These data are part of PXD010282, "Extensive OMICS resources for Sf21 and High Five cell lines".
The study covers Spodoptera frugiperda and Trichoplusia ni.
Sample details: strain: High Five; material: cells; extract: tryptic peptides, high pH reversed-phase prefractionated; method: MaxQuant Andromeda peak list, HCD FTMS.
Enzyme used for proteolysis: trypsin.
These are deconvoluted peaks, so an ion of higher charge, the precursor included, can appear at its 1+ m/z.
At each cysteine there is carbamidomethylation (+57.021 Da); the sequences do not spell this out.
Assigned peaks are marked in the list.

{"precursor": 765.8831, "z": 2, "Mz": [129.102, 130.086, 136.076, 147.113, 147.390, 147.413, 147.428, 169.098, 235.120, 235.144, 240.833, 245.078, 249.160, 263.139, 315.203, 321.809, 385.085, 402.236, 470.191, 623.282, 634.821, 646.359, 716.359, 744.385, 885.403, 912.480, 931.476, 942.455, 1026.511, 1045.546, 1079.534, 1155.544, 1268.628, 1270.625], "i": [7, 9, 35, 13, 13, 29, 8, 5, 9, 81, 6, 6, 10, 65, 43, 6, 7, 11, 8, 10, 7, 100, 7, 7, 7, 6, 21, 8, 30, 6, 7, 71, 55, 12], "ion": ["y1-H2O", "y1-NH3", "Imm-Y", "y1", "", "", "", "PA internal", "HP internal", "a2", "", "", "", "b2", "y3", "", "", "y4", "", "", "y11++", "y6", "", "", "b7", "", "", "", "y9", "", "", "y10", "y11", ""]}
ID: VYIENEHPFSPAK
Conf.: 99%
Modified residues: none | Chemical formula: C71H103N17O21 | Theoretical neutral mass: 1529.7514 Da | Precursor mass error: +0.1 ppm | Backbone bonds with an ion: 7 of 12 | Measured neutral mass: 1529.752 Da | Residues whose order the peaks leave open: V1-Y2, N5-H7, P8-F9, P11-A12